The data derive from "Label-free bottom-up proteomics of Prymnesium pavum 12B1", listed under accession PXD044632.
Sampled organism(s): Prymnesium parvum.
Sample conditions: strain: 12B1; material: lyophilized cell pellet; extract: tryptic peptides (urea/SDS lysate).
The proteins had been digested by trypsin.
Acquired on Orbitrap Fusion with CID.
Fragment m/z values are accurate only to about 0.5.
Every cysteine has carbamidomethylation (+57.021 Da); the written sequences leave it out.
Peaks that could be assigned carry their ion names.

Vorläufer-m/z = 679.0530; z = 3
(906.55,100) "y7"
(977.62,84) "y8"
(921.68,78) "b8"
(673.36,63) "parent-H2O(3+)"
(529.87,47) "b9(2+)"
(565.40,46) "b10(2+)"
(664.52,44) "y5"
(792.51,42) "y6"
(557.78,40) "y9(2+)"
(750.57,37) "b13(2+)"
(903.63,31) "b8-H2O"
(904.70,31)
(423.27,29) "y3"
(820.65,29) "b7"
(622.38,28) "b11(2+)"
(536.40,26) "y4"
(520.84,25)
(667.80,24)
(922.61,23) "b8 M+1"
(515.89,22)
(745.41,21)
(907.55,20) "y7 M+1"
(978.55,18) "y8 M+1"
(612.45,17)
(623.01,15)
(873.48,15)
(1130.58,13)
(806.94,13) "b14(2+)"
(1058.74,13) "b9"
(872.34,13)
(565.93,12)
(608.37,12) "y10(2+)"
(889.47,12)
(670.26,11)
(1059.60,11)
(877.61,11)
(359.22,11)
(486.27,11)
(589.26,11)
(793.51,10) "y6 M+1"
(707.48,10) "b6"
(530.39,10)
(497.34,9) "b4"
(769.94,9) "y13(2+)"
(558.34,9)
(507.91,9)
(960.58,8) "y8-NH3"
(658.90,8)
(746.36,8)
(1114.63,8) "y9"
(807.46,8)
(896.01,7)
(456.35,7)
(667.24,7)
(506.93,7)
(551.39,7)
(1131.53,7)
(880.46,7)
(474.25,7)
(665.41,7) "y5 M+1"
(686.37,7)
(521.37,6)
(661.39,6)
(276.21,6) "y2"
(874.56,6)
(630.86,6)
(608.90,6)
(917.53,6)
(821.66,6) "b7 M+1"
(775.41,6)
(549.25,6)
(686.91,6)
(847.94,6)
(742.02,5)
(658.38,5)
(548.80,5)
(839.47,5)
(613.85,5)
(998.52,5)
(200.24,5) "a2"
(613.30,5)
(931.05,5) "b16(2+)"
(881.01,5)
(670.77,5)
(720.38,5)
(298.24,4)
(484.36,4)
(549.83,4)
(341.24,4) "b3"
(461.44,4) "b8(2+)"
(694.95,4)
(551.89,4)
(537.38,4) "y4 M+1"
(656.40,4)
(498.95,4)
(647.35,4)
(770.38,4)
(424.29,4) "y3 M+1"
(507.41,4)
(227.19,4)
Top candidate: NLIRPILTHANQQIFTR
Confidence: 99%
Precursor error: -5.6 ppm | Matched intensity: 62% | Bonds covered: 13 of 16 | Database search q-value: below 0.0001